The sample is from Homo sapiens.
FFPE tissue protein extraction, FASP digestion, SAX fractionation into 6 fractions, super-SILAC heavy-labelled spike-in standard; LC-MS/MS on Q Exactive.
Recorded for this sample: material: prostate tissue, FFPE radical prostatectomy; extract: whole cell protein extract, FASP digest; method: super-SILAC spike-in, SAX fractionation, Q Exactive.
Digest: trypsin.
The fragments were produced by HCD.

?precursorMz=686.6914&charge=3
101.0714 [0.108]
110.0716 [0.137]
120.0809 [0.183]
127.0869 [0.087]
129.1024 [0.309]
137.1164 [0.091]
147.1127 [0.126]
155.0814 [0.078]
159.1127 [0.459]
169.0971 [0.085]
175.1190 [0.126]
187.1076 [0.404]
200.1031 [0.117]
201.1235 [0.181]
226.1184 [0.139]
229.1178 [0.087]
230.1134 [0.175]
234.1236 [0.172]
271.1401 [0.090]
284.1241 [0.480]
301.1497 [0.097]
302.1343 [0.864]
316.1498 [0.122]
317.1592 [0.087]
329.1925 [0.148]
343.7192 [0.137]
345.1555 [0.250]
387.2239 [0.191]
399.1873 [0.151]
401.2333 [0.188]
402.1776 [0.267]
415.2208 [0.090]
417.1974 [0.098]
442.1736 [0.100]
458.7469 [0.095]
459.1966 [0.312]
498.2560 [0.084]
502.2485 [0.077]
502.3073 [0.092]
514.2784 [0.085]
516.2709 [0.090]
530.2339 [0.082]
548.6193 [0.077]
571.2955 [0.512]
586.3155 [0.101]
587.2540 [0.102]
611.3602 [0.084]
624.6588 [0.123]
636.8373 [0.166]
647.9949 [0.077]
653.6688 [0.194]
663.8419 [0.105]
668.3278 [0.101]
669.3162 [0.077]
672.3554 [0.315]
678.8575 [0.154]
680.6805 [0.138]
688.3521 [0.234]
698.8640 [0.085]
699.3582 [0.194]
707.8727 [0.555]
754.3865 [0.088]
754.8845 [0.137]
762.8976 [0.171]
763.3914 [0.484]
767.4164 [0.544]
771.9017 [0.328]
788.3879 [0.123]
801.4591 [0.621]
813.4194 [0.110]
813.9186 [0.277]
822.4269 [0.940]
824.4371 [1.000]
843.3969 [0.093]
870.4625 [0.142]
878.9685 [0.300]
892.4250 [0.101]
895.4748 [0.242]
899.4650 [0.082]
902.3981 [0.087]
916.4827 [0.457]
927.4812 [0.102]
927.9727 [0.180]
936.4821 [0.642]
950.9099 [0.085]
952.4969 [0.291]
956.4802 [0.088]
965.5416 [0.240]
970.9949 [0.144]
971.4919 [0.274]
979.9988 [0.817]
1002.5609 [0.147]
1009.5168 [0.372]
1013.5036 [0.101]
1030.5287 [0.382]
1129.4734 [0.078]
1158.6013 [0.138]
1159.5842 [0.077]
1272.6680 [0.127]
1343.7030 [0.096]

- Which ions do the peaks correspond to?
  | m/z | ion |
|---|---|
| 101.0714 | imm Q |
| 129.1024 | y_1-18 |
| 147.1127 | y_1 |
| 159.1127 | a_2 |
| 169.0971 | b_2-18 |
| 187.1076 | b_2 |
| 200.1031 | internal QA |
| 201.1235 | y_2-17 |
| 229.1178 | internal DL |
| 230.1134 | internal TQ |
| 271.1401 | internal QAA |
| 284.1241 | b_3-18 |
| 301.1497 | internal TQA |
| 302.1343 | b_3 |
| 316.1498 | internal SDL |
| 343.7192 | y_6(2+) |
| 387.2239 | a_4 |
| 401.2333 | y_7(2+) |
| 415.2208 | b_4 |
| 417.1974 | internal SDLT |
| 458.7469 | y_8(2+) |
| 498.2560 | b_5-18 |
| 502.3073 | y_4 |
| 516.2709 | b_5 |
| 586.3155 | y_16(3+) |
| 624.6588 | y_17(3+) |
| 636.8373 | y_11(2+) |
| 653.6688 | y_18(3+) |
| 663.8419 | y_12-17(2+) |
| 672.3554 | y_12(2+) |
| 698.8640 | y_13-18(2+) |
| 699.3582 | y_13-17(2+) |
| 707.8727 | y_13(2+) |
| 762.8976 | y_14-18(2+) |
| 763.3914 | y_14-17(2+) |
| 771.9017 | y_14(2+) |
| 801.4591 | y_7 |
| 813.4194 | y_15-18(2+) |
| 813.9186 | y_15-17(2+) |
| 822.4269 | y_15(2+) |
| 870.4625 | y_16-17(2+) |
| 878.9685 | y_16(2+) |
| 899.4650 | y_8-17 |
| 916.4827 | y_8 |
| 927.4812 | y_17-18(2+) |
| 927.9727 | y_17-17(2+) |
| 936.4821 | y_17(2+) |
| 956.4802 | b_18(2+) |
| 970.9949 | y_18-18(2+) |
| 971.4919 | y_18-17(2+) |
| 979.9988 | y_18(2+) |
| 1013.5036 | y_9-17 |
| 1030.5287 | y_9 |
| 1272.6680 | y_11 |
| 1343.7030 | y_12 |

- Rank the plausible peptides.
  VSDLTQAANKNN[+0.9840]DALRQAK 99%